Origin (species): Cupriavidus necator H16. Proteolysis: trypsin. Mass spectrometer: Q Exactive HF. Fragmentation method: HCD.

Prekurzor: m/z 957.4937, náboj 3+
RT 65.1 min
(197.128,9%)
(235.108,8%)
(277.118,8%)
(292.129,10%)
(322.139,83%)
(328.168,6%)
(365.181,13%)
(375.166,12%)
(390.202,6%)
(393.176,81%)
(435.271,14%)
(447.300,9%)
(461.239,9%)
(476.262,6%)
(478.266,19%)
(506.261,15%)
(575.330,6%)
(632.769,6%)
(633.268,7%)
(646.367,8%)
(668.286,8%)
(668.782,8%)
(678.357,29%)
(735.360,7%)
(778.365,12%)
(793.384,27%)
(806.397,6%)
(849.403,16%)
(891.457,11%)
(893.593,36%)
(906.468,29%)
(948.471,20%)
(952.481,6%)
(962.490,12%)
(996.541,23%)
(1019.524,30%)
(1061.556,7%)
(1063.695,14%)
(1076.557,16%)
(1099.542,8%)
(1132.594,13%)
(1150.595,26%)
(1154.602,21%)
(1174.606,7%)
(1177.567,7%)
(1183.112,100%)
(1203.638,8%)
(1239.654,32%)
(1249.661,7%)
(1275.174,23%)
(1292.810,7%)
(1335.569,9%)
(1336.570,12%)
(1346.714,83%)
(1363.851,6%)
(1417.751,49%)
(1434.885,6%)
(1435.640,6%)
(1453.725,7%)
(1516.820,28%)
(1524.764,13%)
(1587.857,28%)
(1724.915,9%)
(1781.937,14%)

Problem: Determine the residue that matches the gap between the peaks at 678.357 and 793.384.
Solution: Subtraction gives 115.027, which matches the residue mass of aspartate (D) (115.027).

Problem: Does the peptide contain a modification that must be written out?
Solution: Yes, namely carbamidomethylation on C9.

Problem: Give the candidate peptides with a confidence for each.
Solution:
- TGYAIGGVC[+57.0215]PIGHAVAPVMLLDQDLFR - 99%

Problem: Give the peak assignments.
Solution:
197.13  int PV
235.11  int YA
292.13  int GYA
322.14  b3+
328.17  int PVM
365.18  a4+
375.17  b4-H2O+
393.18  b4+
435.27  y3+
476.26  int PIGHA
478.27  a5+
506.26  b5+
575.33  int PIGHAV
678.36  y5+
793.38  y6+
906.47  y7+
996.54  y18++
1076.56  y19++
1150.60  y9+
1154.60  y21++
1174.61  y22-NH3++
1183.11  y22++
1239.65  y23++
1249.66  y10+
1275.17  y24++
1346.71  y11+
1417.75  y12+
1453.73  b15+
1516.82  y13+
1524.76  b16+
1587.86  y14+
1724.92  y15+
1781.94  y16+

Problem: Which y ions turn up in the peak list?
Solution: y3, y5, y6, y7, y9, y10, y11, y12, y13, y14, y15, y16, y18, y19, y21, y22, y23 and y24.